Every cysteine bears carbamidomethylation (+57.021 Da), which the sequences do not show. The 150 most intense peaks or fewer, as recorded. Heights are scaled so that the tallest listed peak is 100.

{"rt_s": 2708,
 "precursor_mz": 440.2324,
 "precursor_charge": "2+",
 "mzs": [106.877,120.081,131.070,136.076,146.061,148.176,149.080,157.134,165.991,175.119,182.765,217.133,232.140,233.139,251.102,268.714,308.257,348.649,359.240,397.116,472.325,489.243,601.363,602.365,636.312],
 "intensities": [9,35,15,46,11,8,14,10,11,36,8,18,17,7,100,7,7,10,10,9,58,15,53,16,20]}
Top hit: DYEIALR [95%]
Chemical formula: C39H62N10O13 | Theoretical neutral mass: 878.4498 Da | Precursor error: +0.5 ppm | Matched intensity: 58% | Backbone bonds with an ion: 4 of 6 | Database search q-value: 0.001 | From protein: Septum formation initiator (divIVA, A0A0D7XWA5) | Location: 35-41 | Neutral mass: 878.450 Da | Residues whose order the peaks leave open: D1-Y2, A5-L6
Ion assignments: 251.10 a2 | 472.33 y4 | 601.36 y5 | 136.08 imm. Y | 175.12 y1 | 602.37 y5 iso1 | 359.24 y3

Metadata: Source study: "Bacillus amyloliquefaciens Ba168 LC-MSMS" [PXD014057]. The sample was taken from Bacillus amyloliquefaciens. Sample details: strain: Ba168 (CGMCC 6462); material: culture supernatant proteins; medium: inorganic nitrogen medium (glucose, ammonium sulfate); time: 72 h; extract: ammonium sulfate precipitate, tryptic digest. Protein digestion was performed with trypsin. MS/MS acquired on Q Exactive.